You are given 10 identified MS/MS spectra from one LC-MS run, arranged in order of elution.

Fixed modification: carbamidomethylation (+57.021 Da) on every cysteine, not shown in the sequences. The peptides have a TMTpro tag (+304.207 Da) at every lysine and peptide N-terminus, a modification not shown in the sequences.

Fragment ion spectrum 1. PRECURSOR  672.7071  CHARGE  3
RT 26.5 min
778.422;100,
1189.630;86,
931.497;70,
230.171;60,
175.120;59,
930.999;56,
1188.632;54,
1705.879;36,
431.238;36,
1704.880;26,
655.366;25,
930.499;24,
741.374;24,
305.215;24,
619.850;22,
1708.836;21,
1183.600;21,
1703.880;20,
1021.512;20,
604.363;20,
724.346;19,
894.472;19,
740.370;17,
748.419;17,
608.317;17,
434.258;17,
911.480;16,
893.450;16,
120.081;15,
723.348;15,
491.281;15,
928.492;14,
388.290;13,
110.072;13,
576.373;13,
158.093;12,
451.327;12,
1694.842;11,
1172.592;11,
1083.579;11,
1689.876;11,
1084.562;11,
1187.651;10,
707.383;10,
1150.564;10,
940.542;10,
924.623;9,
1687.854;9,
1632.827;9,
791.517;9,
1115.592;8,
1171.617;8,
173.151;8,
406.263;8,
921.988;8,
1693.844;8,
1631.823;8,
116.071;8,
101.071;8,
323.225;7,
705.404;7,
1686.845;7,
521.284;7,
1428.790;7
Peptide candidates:
  EKEQDAVSFQAR (very high)
Molecular formula: C75[13C]14H144N20[15N]4O28
Calculated monoisotopic mass: 2015.0933 Da
Protein match: Coiled-coil domain-containing protein 91 (Ccdc91, Q9D8L5)
Fragment assignments:
- immonium Q, 101.071
- immonium F, 120.081
- y1-NH3, 158.093
- y1, 175.120
- whole tag, 305.215
- a1, 406.263
- b1, 434.258
- y4, 521.284
- y5, 608.317
- b5^2, 619.850
- b6^2, 655.366
- y6, 707.383
- b8^2, 748.419
- y7, 778.422
- y8, 893.450
- y9, 1021.512
- y10, 1150.564

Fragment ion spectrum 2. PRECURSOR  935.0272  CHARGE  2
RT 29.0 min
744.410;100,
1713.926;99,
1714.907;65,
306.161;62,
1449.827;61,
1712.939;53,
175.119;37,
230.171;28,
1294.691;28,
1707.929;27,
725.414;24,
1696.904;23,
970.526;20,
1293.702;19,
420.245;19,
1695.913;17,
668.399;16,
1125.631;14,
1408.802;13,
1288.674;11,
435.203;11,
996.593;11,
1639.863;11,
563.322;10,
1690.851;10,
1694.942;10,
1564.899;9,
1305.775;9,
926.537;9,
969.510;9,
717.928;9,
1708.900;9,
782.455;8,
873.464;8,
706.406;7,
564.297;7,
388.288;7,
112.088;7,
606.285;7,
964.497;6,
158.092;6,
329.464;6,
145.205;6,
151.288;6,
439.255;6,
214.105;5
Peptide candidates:
  DGSKEPIVEMR (very high)
Molecular formula: C68[13C]14H139N17[15N]4O25S
Calculated monoisotopic mass: 1868.0323 Da
Protein match: Neural cell adhesion molecule 2 (Ncam2, O35136)
Fragment assignments:
- immonium R-NH3, 112.088
- y1-NH3, 158.092
- y1, 175.119
- y2, 306.161
- b1, 420.245
- y3, 435.203
- int(EPIV), 439.255
- b5^2, 563.322
- b3, 564.297
- b7^2, 668.399
- int(GSKE), 706.406
- b8^2, 717.928
- y10^2, 725.414
- y6, 744.410
- b9^2, 782.455
- y7, 873.464
- b4, 996.593
- b5, 1125.631
- y8, 1305.775
- y10, 1449.827
- b10, 1694.942

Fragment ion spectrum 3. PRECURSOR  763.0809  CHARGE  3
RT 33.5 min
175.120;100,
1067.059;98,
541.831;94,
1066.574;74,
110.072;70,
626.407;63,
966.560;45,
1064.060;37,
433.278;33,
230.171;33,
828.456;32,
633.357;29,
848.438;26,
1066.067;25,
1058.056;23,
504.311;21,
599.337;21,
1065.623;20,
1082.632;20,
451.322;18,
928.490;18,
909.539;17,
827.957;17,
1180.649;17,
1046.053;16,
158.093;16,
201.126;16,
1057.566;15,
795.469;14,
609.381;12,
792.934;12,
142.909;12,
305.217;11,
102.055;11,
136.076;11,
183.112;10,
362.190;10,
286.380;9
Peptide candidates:
  QAEAGSLEDVGSGRPQLLR (high)
Molecular formula: C90[13C]7H164N28[15N]2O33
Calculated monoisotopic mass: 2286.2253 Da
Protein match: KN motif and ankyrin repeat domain-containing protein 4 (Kank4, Q6P9J5)
Fragment assignments:
- immonium E, 102.055
- y1-NH3, 158.093
- y1, 175.120
- int(SL), 201.126
- whole tag, 305.217
- b1, 433.278
- b2, 504.311
- y10^2, 541.831
- y11^2, 599.337
- y5-NH3, 609.381
- y5, 626.407
- b3, 633.357
- y16^2, 827.957
- y16^2 iso1, 828.456
- b6, 848.438
- y8-NH3, 909.539
- y9-NH3, 966.560
- y10-NH3, 1065.623
- y10, 1082.632
- y11-NH3, 1180.649

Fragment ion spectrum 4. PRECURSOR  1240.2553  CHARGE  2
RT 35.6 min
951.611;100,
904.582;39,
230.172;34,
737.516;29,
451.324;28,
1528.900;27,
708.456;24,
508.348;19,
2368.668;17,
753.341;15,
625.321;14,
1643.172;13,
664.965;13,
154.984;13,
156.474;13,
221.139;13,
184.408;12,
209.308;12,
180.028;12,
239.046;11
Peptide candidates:
  KVDPPTTVEPVSLGK (high)
Molecular formula: C94[13C]21H194N20[15N]6O32
Calculated monoisotopic mass: 2478.4879 Da
Protein match: G protein-regulated inducer of neurite outgrowth 1 (Gprin1, Q3UNH4)
Fragment assignments:
- y1, 451.324
- y2, 508.348
- int(PPTTVE), 625.321
- y4, 708.456
- b1, 737.516
- y6, 904.582
- b3, 951.611
- y12, 1528.900

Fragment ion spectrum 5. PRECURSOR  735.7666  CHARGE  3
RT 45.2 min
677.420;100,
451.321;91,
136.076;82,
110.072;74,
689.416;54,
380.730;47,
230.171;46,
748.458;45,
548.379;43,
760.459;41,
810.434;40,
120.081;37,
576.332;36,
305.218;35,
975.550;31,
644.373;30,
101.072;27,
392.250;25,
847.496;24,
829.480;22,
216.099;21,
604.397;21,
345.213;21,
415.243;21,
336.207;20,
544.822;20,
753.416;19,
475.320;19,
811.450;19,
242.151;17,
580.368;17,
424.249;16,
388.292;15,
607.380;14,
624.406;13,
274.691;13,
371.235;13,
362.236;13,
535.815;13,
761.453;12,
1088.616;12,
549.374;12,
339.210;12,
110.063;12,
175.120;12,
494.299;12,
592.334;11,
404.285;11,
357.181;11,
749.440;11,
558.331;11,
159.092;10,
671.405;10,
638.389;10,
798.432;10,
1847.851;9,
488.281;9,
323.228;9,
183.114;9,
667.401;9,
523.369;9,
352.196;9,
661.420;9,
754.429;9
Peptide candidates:
  SPSLASQLQAAVAPEK (very high)
Molecular formula: C85[13C]14H167N21[15N]4O30
Calculated monoisotopic mass: 2204.2662 Da
Protein match: Arf-GAP with Rho-GAP domain, ANK repeat and PH domain-containing protein 2 (Arap2, Q8BZ05)
Fragment assignments:
- immonium Q, 101.072
- int(AAV), 242.151
- whole tag, 305.218
- y3^2, 339.210
- b1, 392.250
- y1, 451.321
- b3-H2O, 558.331
- b3, 576.332
- y2, 580.368
- b4-H2O, 671.405
- y3, 677.420
- b4, 689.416
- y4, 748.458
- b5, 760.459
- b6-H2O, 829.480
- b6, 847.496
- b7, 975.550
- b8, 1088.616

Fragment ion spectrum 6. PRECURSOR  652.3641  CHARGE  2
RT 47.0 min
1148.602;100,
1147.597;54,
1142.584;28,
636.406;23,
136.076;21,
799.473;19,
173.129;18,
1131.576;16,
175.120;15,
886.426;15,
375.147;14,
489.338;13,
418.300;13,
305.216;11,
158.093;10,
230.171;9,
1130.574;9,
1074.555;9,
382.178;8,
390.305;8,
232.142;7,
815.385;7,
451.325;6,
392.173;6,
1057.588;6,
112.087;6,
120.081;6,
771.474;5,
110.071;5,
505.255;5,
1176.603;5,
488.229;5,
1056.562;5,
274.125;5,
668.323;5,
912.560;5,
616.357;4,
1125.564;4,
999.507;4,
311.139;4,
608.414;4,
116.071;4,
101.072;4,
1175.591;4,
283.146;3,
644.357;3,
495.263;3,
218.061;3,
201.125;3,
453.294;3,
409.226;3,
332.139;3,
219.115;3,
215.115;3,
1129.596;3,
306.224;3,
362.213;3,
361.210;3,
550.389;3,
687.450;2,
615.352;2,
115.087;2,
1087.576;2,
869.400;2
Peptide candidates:
  LAFYLCGR (very high)
Molecular formula: C54[13C]7H95N13[15N]2O14S
Calculated monoisotopic mass: 1302.7079 Da
Fragment assignments:
- immonium R-NH3, 112.087
- immonium F, 120.081
- immonium Y, 136.076
- y1-NH3, 158.093
- y1, 175.120
- y2-NH3, 215.115
- y2, 232.142
- whole tag, 305.216
- y3-NH3, 375.147
- int(AFY), 382.178
- a1, 390.305
- y3, 392.173
- b1, 418.300
- y4-NH3, 488.229
- b2, 489.338
- int(AFYL), 495.263
- y4, 505.255
- a3, 608.414
- b3, 636.406
- y5, 668.323
- a4, 771.474
- b4, 799.473
- y6, 815.385
- y7-NH3, 869.400
- y7, 886.426
- b5, 912.560
- b7, 1129.596

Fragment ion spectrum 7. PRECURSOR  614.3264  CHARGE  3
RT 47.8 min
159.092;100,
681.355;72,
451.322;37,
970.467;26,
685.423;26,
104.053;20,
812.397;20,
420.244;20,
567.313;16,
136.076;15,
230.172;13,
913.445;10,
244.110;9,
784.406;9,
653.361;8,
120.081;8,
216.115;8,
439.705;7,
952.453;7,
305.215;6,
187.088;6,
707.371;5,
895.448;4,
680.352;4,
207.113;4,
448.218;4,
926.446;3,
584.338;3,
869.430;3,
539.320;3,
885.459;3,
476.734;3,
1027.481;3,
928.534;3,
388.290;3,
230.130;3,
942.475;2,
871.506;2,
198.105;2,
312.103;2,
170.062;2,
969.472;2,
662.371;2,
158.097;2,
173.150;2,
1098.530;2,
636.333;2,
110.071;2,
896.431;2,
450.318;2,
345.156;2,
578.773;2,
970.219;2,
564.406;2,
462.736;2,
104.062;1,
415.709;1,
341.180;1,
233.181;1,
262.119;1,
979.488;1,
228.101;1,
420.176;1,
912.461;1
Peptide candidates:
  DFNMTGWAYK (very high)
Molecular formula: C73[13C]14H127N15[15N]4O22S
Calculated monoisotopic mass: 1839.9475 Da
Protein match: Protein phosphatase 1H (Ppm1h, Q3UYC0)
Fragment assignments:
- immonium M, 104.053
- immonium F, 120.081
- immonium Y, 136.076
- immonium W, 159.092
- int(GW-CO), 216.115
- int(GW), 244.110
- int(FN), 262.119
- whole tag, 305.215
- int(TGW), 345.156
- b1, 420.244
- y1, 451.322
- a2, 539.320
- b2, 567.313
- a3, 653.361
- b3, 681.355
- y3, 685.423
- a4, 784.406
- b4, 812.397
- y4, 871.506
- b5, 913.445
- y5, 928.534
- a6, 942.475
- b6-H2O, 952.453
- b6, 970.467

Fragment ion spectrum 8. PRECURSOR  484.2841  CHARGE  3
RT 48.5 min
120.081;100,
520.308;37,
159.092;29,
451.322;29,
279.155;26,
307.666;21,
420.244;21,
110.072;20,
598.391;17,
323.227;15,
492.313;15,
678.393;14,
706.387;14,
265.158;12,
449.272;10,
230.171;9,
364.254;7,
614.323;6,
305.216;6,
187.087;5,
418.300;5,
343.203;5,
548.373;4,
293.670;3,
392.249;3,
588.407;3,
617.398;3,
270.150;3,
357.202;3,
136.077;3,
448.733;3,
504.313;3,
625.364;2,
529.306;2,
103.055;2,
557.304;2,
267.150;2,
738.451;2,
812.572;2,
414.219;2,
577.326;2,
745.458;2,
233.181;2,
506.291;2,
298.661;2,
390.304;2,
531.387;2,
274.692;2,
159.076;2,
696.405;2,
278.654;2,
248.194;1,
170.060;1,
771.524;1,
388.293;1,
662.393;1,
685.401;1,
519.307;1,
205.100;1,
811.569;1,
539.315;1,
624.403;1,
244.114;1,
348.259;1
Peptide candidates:
  SGAWFFK (very high)
Molecular formula: C59[13C]14H105N11[15N]4O15
Calculated monoisotopic mass: 1449.8266 Da
Protein match: Rabphilin-3A (Rph3a, P47708)
Fragment assignments:
- immonium F, 120.081
- immonium W, 159.092
- whole tag, 305.216
- a1, 364.254
- b1, 392.249
- b2, 449.272
- y1, 451.322
- a3, 492.313
- b3, 520.308
- y2, 598.391
- a4, 678.393
- b4, 706.387
- y3, 745.458

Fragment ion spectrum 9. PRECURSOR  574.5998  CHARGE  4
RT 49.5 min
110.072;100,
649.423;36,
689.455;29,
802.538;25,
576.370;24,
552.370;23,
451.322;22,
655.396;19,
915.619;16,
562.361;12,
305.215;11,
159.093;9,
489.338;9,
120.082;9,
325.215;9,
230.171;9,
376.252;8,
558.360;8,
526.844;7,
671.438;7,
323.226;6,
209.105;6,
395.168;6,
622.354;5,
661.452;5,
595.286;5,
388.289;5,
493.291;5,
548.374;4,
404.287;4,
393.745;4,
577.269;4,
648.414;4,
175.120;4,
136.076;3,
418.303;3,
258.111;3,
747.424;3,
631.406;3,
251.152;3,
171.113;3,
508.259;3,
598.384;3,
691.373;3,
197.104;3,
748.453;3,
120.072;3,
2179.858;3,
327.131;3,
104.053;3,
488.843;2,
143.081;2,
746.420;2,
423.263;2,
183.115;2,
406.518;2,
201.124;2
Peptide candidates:
  ALSLLLHAADISHPTK (very high)
Molecular formula: C92[13C]14H177N23[15N]4O28
Calculated monoisotopic mass: 2294.3607 Da
Protein match: Dual specificity calcium/calmodulin-dependent 3',5'-cyclic nucleotide phosphodiesterase 1B (Pde1b, Q01065)
Fragment assignments:
- immonium H, 110.072
- int(AA), 143.081
- int(LS-H2O), 183.115
- int(LS), 201.124
- int(HA), 209.105
- int(LH), 251.152
- int(AAD), 258.111
- whole tag, 305.215
- y3^2, 325.215
- b1, 376.252
- y4^2, 393.745
- int(HAAD), 395.168
- y1, 451.322
- b2, 489.338
- b7^2, 526.844
- a3, 548.374
- y2, 552.370
- b3-H2O, 558.360
- b8^2, 562.361
- b3, 576.370
- y9^2, 622.354
- y3-H2O, 631.406
- y3, 649.423
- b10^2, 655.396
- b4-H2O, 671.438
- b4, 689.455
- y11^2, 747.424
- b5, 802.538
- b6, 915.619

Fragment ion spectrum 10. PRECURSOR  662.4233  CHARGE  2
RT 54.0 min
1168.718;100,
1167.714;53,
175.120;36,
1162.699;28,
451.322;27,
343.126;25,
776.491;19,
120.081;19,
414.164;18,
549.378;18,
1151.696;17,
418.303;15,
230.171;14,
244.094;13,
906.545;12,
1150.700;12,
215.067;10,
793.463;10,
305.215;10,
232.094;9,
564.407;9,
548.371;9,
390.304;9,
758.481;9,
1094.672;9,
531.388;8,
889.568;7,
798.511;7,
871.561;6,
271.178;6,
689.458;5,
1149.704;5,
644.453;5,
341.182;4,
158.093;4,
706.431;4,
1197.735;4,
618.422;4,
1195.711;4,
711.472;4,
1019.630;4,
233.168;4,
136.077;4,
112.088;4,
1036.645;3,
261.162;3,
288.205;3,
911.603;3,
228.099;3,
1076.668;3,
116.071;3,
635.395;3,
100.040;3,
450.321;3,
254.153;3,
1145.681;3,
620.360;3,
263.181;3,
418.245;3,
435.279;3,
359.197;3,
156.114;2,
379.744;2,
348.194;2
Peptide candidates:
  LISASLFLR (very high)
Molecular formula: C56[13C]7H107N13[15N]2O15
Calculated monoisotopic mass: 1322.8247 Da
Fragment assignments:
- immonium R-NH3, 112.088
- immonium F, 120.081
- y1-NH3, 158.093
- y1, 175.120
- y2-NH3, 271.178
- y2, 288.205
- whole tag, 305.215
- int(SLF), 348.194
- int(ISAS), 359.197
- a1, 390.304
- y3-NH3, 418.245
- b1, 418.303
- y3, 435.279
- b2, 531.388
- b3, 618.422
- y5, 635.395
- b4, 689.458
- y6, 706.431
- b5-H2O, 758.481
- b5, 776.491
- y7, 793.463
- b6-H2O, 871.561
- b6, 889.568
- y8, 906.545
- b7, 1036.645

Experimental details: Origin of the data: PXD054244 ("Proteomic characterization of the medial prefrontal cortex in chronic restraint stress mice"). The sample was sourced from Mus musculus. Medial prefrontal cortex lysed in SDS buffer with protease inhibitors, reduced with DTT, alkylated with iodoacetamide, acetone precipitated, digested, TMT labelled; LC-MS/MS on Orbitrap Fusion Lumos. Conditions of this sample: material: medial prefrontal cortex. Protease for the digest: trypsin. The data come from Orbitrap Fusion Lumos.